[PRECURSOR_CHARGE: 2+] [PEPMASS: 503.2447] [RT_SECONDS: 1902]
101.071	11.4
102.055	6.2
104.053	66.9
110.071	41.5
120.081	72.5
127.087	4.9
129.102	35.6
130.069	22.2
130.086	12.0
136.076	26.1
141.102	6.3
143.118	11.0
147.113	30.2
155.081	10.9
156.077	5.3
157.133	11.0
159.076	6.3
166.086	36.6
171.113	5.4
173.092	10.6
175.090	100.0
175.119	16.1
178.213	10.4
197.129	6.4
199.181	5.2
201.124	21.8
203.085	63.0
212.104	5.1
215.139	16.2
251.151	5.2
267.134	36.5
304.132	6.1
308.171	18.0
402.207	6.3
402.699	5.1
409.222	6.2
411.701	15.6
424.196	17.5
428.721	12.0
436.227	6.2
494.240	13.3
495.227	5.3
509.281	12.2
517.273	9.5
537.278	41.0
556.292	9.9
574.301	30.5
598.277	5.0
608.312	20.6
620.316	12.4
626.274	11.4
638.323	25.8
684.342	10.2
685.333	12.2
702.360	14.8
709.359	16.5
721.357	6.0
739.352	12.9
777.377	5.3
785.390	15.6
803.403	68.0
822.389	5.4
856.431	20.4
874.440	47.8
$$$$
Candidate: MATQGHLTF (99%)
Modifications: none; Chemical formula: C44H68N12O13S; Cleavages seen: 8 of 8; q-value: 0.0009; Measured neutral mass: 1004.475 Da; Residues whose order the peaks leave open: none
Ions assigned:
- y1, 166.086
- y2, 267.134
- y4, 517.273
- y5, 574.301
- y6, 702.360
- y7, 803.403
- y7^2, 402.207
- y8, 874.440
- b2, 203.085
- b3, 304.132
- b6, 626.274
- b7, 739.352
- y5-18, 556.292
- y6-18, 684.342
- y6-17, 685.333
- y7-18, 785.390
- y8-18, 856.431
- y8-18^2, 428.721
- b7-18, 721.357
- b8-18, 822.389
- b8-18^2, 411.701
- a2, 175.090
- a6, 598.277
- precursor-18^2, 494.240
- internal AT-18, 155.081
- internal AT, 173.092
- internal LT-18, 197.129
- internal LT, 215.139
- internal HL, 251.151
- internal GHL, 308.171
- internal GHLT, 409.222
- internal TQGH, 424.196
- internal QGHL, 436.227
- immonium Q, 101.071
- immonium M, 104.053
- immonium H, 110.071
- immonium F, 120.081

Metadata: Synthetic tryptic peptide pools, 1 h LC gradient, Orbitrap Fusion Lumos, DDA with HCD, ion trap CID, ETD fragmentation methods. Experimental condition: run type: standard; material: synthetic tryptic peptide pool. Ion dissociation was performed by HCD. The peptides are synthetic standards.